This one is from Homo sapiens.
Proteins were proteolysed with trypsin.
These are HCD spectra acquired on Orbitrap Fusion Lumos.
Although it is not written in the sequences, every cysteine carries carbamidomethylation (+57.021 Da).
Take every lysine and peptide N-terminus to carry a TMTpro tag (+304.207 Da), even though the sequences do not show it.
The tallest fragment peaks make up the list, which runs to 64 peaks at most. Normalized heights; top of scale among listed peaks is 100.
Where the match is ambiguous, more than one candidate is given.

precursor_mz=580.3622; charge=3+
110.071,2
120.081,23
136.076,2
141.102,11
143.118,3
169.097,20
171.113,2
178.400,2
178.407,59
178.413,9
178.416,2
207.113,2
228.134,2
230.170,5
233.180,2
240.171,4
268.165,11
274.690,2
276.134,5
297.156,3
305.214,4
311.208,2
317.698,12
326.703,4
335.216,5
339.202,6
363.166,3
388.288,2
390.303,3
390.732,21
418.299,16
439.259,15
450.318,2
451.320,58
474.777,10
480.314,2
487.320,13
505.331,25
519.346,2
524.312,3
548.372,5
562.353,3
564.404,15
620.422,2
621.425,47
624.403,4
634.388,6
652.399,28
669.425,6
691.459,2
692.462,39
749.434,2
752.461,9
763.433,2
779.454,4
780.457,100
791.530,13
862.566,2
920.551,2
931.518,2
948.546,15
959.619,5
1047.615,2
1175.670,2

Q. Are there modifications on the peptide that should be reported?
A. No reportable modification.

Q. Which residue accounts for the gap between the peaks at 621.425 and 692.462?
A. With a residue mass of 71.037, alanine (A) matches the gap of 71.037.

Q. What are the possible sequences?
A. ISFQPAVAGIK, 99%

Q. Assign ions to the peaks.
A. 120.08 immonium F, 141.10 internal-PA-CO, 143.12 internal-AV-CO, 169.10 internal-PA, 171.11 internal-AV, 228.13 internal-VAG, 268.17 internal-PAV, 276.13 internal-FQ, 297.16 internal-QPA, 305.21 intact tag, 339.20 internal-PAVA, 363.17 internal-SFQ, 390.30 a1, 418.30 b1, 451.32 y1, 480.31 y7^2+, 487.32 b2-H2O, 505.33 b2, 564.40 y2, 621.43 y3, 624.40 a3, 634.39 b3-H2O, 652.40 b3, 692.46 y4, 752.46 a4, 763.43 b4-NH3, 780.46 b4, 791.53 y5, 862.57 y6, 920.55 a6, 931.52 b6-NH3, 948.55 b6, 959.62 y7, 1047.62 b7, 1175.67 b9